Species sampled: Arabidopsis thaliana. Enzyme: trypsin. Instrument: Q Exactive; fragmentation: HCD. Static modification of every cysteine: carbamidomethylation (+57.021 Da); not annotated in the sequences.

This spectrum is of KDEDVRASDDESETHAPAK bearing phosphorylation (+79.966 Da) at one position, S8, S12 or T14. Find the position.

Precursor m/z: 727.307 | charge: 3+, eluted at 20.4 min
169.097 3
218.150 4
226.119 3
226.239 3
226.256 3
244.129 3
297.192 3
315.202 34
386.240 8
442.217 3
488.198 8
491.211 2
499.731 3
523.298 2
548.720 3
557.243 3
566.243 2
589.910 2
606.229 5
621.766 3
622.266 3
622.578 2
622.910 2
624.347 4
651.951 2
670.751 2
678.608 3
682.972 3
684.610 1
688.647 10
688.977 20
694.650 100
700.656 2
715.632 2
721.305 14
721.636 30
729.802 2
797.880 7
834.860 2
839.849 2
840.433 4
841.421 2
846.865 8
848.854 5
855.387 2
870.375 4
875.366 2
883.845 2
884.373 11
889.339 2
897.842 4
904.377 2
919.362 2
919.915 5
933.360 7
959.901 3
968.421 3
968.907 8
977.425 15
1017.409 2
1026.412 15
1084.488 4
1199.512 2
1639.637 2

KDEDVRAS(+79.97)DDESETHAPAK, with S8 as the site. There is a fit between b9++ at 548.720, b10++ at 606.229 and y10 at 1084.488 and S8, and none between b9++ at 548.720, b10++ at 606.229 and y10 at 1084.488 and S12. The assignment to S8 agrees with b10++ at 606.229, y6 at 624.347 and y10 at 1084.488, while the assignment to T14 does not.

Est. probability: 99%
Assigned peaks: {"y2": 218.150, "y3": 315.202, "y4": 386.240, "y5": 523.298, "y6": 624.347, "y10": 1084.488, "y11": 1199.512, "y15++": 846.865, "y16++": 904.377, "y17++": 968.907, "y18++": 1026.412, "y18+++": 684.610, "b2": 244.129, "b4": 488.198, "b9++": 548.720, "b10++": 606.229, "b11++": 670.751, "b15++": 897.842, "b16++": 933.360, "b18++": 1017.409, "y3-H2O": 297.192, "y15-H3PO4++": 797.880, "y16-H3PO4++": 855.387, "y17-H3PO4++": 919.915, "y17-H2O++": 959.901, "y18-H3PO4++": 977.425, "b2-H2O": 226.119, "b8-H3PO4++": 442.217, "b9-H3PO4++": 499.731, "b10-H3PO4++": 557.243, "b11-H3PO4++": 621.766, "b13-H3PO4++": 729.802, "b15-H3PO4++": 848.854, "b15-NH3++": 889.339, "b16-H3PO4++": 884.373, "b18-H3PO4++": 968.421, "prec-H3PO4+++": 694.650, "prec-H2O+++": 721.305, "prec-NH3+++": 721.636, "int AP": 169.097, "b11-H3PO4++ isotope": 622.266}